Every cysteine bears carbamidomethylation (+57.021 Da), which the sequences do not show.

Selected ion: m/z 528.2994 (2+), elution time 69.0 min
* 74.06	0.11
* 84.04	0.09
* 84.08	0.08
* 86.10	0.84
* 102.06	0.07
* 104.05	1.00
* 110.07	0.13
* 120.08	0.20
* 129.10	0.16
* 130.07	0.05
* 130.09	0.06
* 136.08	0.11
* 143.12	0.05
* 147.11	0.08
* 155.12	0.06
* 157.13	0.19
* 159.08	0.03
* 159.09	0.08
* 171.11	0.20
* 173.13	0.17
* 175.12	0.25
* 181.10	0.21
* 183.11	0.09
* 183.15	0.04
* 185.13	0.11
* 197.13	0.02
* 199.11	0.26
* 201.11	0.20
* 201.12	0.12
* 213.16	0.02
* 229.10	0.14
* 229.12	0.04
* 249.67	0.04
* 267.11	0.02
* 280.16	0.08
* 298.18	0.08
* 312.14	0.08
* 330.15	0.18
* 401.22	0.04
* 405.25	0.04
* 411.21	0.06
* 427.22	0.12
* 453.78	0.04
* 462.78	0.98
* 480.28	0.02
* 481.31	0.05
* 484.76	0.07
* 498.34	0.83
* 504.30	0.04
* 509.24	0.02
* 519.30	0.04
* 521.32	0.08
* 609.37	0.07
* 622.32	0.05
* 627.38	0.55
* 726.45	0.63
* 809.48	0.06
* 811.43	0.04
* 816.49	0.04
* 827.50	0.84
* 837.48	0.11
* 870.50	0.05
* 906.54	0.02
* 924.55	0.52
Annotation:
y1	175.12
y4	498.34
y4++	249.67
y5	627.38
y6	726.45
y7	827.50
y8	924.55
y8++	462.78
b2	229.10
b3	330.15
y4-NH3	481.31
y5-H2O	609.37
y7-H2O	809.48
y7-H2O++	405.25
y8-H2O	906.54
y8-H2O++	453.78
b3-H2O	312.14
b4-H2O	411.21
a2	201.11
parent-H2O++	519.30
internal PT-CO	171.11
internal TV-CO	173.13
internal PT-H2O	181.10
internal TV-H2O	183.11
internal PT	199.11
internal TV	201.12
internal VE	229.12
internal PTV-H2O	280.16
internal PTV	298.18
internal PTVE	427.22
imm(T)	74.06
imm(E-H2O)	84.04
imm(L/I)	86.10
imm(E)	102.06
imm(M)	104.05
Sequence: MPTVEPLLR, 99%
Theoretical neutral mass: 1054.5845 Da; Explained intensity: 82%; Bonds covered: 6 of 8; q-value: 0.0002

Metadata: The sample was sourced from Methylocystis hydrogenophila. Protein cleavage by trypsin. The data come from Q Exactive.